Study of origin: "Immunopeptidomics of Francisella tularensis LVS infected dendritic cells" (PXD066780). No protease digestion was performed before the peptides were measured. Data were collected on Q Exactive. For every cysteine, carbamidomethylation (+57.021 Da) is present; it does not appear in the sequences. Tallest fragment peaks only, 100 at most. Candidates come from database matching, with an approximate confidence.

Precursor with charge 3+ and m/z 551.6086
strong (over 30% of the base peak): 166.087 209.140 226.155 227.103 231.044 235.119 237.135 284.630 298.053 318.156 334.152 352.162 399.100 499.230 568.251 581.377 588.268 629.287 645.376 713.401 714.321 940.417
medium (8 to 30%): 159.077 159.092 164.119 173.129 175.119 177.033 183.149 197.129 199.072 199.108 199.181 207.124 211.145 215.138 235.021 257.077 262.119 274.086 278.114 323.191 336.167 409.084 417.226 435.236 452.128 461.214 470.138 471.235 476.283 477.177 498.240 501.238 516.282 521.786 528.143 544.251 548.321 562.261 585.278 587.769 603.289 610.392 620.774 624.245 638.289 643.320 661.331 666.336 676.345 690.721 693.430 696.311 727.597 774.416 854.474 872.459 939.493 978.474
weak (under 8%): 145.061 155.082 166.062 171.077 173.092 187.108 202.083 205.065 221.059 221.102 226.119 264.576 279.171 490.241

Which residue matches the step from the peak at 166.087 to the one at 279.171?
Spacing 113.084 -> leucine or isoleucine (L/I), residue mass 113.084.

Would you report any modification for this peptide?
Nope.

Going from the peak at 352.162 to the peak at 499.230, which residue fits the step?
Gap of 147.068 observed, consistent with residue mass 147.068 for phenylalanine (F).

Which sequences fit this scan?
- HVDFSQPEPHTVLF [99%]

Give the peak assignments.
166.087  y1
279.171  y2
713.401  y6
939.493  y8
237.135  b2
352.162  b3
499.230  b4
714.321  b6
940.417  b8
587.769  b10^2
638.289  b11^2
334.152  b3-H2O
568.251  b5-H2O
284.630  b5-H2O^2
696.311  b6-H2O
629.287  b11-H2O^2
209.140  a2
471.235  a4
318.156  int(PHT-H2O)
336.167  int(PHT)
435.236  int(PHTV)
461.214  int(PEPH)
548.321  int(PHTVL)
562.261  int(PEPHT)
661.331  int(PEPHTV)

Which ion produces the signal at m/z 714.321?
The signal at m/z 714.321 corresponds to b6, namely the first 6 residues (HVDFSQ), charge 1+.